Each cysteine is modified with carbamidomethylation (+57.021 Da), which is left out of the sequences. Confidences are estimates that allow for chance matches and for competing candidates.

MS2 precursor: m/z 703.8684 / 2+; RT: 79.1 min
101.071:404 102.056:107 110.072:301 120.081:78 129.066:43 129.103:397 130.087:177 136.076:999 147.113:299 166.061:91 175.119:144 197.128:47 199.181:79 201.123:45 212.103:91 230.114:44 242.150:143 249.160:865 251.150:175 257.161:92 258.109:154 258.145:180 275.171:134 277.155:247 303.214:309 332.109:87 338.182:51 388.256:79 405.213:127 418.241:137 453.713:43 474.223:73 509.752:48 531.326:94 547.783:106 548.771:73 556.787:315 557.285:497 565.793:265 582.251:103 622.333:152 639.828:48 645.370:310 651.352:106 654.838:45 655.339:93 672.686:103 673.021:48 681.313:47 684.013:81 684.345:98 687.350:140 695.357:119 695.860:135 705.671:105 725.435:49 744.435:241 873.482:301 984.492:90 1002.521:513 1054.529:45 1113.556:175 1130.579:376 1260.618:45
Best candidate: YLQEEVNIN[Deamidated]RK
ID confidence: 0.99
Other contenders: nothing close
PTMs: deamidation on N9
Molecular formula: C61H99N17O21
Error: +1.5 ppm
Share of listed intensity explained: 71%
Cleavages seen: 10 of 10
Source protein: Septin-9 (SEPTIN9, Q9UHD8)
Position in protein: 390-400
Order taken from the database: none
Assignments: immonium Y (136.076); a2 (249.160); y8 (1002.521); y9-NH3²⁺ (557.285); immonium Q (101.071); y1-H2O (129.103); y9 (1130.579); y9-H2O²⁺ (556.787); y5 (645.370); y2 (303.214); y7 (873.482); y1 (147.113); y9²⁺ (565.793); b2 (277.155); y6 (744.435); y1-NH3 (130.087); y9-NH3 (1113.556); int(QE) (258.109); y10²⁺ (622.333); int(LQ) (242.150); y3 (418.241); prec-NH3²⁺ isotope (695.860); b3 (405.213); prec-NH3²⁺ (695.357); immonium E (102.056); y4 (531.326); b10 (1260.618); int(QE-CO) (230.114)

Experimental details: The sample analysed here came from Homo sapiens. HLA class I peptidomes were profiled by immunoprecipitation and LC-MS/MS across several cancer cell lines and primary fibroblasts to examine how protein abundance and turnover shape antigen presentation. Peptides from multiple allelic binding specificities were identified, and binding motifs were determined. Conditions of this sample: material: cells; extract: HLA class I bound peptides (immunoprecipitation); fraction: SCX fraction 2. Fragment ions were generated by HCD.